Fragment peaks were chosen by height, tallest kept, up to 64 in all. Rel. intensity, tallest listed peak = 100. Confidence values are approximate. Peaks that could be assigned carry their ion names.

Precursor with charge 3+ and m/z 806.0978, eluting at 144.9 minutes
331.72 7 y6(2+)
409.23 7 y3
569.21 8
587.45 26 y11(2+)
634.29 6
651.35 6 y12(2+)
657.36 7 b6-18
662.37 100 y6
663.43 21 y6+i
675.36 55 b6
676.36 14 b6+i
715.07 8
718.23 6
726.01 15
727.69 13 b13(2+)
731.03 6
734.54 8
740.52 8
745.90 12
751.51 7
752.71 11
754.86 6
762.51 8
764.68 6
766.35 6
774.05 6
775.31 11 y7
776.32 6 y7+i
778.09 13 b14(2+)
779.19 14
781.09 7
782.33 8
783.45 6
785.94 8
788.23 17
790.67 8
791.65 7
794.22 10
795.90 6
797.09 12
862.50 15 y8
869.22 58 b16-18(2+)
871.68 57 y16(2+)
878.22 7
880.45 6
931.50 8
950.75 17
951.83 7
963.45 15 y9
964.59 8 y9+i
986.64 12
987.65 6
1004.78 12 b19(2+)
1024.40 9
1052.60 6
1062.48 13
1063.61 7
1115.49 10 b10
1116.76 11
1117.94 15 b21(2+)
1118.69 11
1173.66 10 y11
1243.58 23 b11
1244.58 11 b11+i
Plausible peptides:
- IFVTDVPDDIQPITSLPGVARY (fairly high, 90%)
Molecular formula: C111H174N26O34
Theoretical neutral mass: 2415.2686 Da
Precursor mass error: +1.2 ppm
Bond coverage: 9 of 21
Protein match: Delta-aminolevulinic acid dehydratase (ALAD, P13716)
Location: 35-56
Organism: Homo sapiens
Precursor neutral mass: 2415.272 Da

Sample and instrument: This one is from Homo sapiens. The sample: method: Orbitrap Fusion Lumos, chymotrypsin digest, CID. The protease here was chymotrypsin. Peptide fragmentation: CID. Fragment masses are of low resolution, good to about 0.5 m/z.